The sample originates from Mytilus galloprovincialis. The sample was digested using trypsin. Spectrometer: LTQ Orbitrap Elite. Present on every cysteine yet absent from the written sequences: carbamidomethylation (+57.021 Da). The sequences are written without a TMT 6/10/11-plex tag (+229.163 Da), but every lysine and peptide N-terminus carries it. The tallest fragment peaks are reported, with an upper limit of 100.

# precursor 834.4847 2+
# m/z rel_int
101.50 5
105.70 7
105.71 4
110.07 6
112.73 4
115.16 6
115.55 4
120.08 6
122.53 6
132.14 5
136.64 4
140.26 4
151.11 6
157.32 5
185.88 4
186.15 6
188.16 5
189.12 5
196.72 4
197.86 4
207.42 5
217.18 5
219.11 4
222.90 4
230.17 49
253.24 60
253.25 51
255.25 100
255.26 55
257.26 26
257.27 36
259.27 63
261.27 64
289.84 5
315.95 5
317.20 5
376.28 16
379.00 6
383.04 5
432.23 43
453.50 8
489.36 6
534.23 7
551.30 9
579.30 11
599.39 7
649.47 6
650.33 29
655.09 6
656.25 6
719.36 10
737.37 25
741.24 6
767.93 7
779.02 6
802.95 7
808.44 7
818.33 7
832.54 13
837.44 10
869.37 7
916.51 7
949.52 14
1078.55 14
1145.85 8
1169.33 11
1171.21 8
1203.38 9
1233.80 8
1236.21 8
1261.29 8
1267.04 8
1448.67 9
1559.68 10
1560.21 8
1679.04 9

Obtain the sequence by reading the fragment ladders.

For the precursor at m/z 834.4847 in charge state 2+, the neutral mass is 1666.955 Da.

Take water plus a proton (19.018) as the start and read the y series from the C-terminus:
y1 376.28: +357.26 = K(+229.16)
y2 489.36: +113.08 = L/I
y(n) 832.54: +343.18 = a gap (residues unknown)
Last y -> MH+ (whole peptide): 835.42 = a gap (residues unknown)

Series: b; read from: N-terminus; start: a proton (1.007):
b1 317.20: +316.19 = S with the terminal +229.16
b2 432.23: +115.03 = D
b3 579.30: +147.07 = F
b4 650.33: +71.03 = A
b5 737.37: +87.04 = S
b7 949.52: +212.15 = a mass that would fit L/I + V
b8 1078.55: +129.03 = E
MH+ minus water minus the last b ion: 571.40 = a gap (residues unknown)

Given the precursor mass, the b ion at 737.37 and the y ion at 832.54 break bonds that are 99.06 apart: V
Given the precursor mass, the b ion at 949.52 and the y ion at 832.54 break bonds that are 113.09 apart: L/I
Given the precursor mass, the b ion at 1078.55 and the y ion at 489.36 break bonds that are 101.06 apart: T

Spectrum assigned to SDFASVLETLK (calc. 1666.955 Da). Telling L from I takes more than these masses.

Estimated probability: 0.99
Annotation:
120.08  Imm-F
230.17  intact tag
317.20  b(1)
376.28  y(1)
432.23  b(2)
489.36  y(2)
551.30  a(3)
579.30  b(3)
650.33  b(4)
719.36  b(5)-H2O
737.37  b(5)
832.54  y(5)
949.52  b(7)
1078.55  b(8)